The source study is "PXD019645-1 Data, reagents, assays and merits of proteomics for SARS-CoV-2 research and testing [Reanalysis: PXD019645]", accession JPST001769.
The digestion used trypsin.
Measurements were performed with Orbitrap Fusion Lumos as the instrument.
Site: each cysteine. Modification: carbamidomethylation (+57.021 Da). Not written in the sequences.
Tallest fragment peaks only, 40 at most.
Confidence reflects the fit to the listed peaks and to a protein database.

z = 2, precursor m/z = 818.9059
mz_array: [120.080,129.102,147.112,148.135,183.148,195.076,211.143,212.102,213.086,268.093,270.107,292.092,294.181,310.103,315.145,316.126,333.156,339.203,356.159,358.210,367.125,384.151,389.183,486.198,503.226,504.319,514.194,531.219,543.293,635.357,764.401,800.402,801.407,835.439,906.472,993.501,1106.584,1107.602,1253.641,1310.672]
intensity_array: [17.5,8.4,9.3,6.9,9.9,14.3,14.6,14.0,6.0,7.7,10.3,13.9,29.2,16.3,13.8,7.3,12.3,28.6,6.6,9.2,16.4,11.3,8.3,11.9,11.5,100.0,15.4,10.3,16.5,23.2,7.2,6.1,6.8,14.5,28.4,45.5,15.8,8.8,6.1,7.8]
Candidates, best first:
- NPDGFLSAAEMPLFK - confident, 99%
Formula: C75H113N17O22S
Monoisotopic mass: 1635.7967 Da
Precursor mass error: +0.3 ppm
Bonds covered: 12 of 14
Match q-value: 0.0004
Stretches of unproven order: N1-P2, P12-L13
Peak labels: 120.080: imm. F, 129.102: y1-H2O, 147.112: y1, 183.148: int. PL-CO, 195.076: b2-NH3, 211.143: int. PL, 212.102: b2, 213.086: int. PD, 270.107: int. PDG, 294.181: y2, 310.103: b3-NH3, 358.210: int. PLF, 367.125: b4-NH3, 384.151: b4, 503.226: a5, 504.319: y4, 514.194: b5-NH3, 531.219: b5, 635.357: y5, 764.401: y6, 835.439: y7, 906.472: y8, 993.501: y9, 1106.584: y10, 1253.641: y11, 1310.672: y12